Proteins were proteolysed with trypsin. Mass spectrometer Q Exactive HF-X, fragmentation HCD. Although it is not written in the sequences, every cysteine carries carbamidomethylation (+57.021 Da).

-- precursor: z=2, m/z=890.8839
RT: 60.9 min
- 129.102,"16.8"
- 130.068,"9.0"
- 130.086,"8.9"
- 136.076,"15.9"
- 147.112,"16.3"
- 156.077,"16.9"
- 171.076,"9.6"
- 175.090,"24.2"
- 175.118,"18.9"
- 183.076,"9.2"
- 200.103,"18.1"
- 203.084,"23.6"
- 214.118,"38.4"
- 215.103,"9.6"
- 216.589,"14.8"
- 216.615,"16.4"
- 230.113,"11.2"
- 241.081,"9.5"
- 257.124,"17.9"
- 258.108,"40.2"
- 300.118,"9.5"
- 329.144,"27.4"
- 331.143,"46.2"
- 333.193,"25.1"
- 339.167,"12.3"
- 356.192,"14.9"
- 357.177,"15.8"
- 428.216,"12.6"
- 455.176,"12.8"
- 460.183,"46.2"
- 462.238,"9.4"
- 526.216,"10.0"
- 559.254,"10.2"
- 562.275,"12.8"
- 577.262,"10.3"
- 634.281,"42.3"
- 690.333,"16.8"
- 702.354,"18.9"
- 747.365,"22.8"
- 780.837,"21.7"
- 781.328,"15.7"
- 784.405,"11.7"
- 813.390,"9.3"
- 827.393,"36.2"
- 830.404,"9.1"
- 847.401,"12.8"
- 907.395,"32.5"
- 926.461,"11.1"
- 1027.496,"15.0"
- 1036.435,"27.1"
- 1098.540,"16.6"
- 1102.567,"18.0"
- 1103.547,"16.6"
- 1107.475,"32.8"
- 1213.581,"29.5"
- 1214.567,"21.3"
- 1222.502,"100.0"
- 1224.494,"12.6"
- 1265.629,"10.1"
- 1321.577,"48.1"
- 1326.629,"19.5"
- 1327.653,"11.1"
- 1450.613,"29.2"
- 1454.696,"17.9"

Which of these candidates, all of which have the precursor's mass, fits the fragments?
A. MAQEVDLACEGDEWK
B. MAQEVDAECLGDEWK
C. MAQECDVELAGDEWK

Pick B, MAQEVDAECLGDEWK. b and y ions with a match: 13 for A, 16 for B and 10 for C.

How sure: very strong, 99%
Annotated peaks: 129.102 is y1-H2O; 130.086 is y1-NH3; 147.112 is y1; 175.090 is a2; 200.103 is AQ internal; 203.084 is b2; 215.103 is VD internal; 230.113 is QE-CO internal; 258.108 is QE internal; 329.144 is AQE internal; 331.143 is b3; 333.193 is y2; 339.167 is QEV-H2O internal; 357.177 is QEV internal; 428.216 is AQEV internal; 460.183 is b4; 462.238 is y3; 559.254 is b5; 577.262 is y4; 634.281 is y5; 747.365 is y6; 780.837 is y13-H2O++; 781.328 is y13-NH3++; 907.395 is y7; 1036.435 is y8; 1107.475 is y9; 1222.502 is y10; 1321.577 is y11; 1450.613 is y12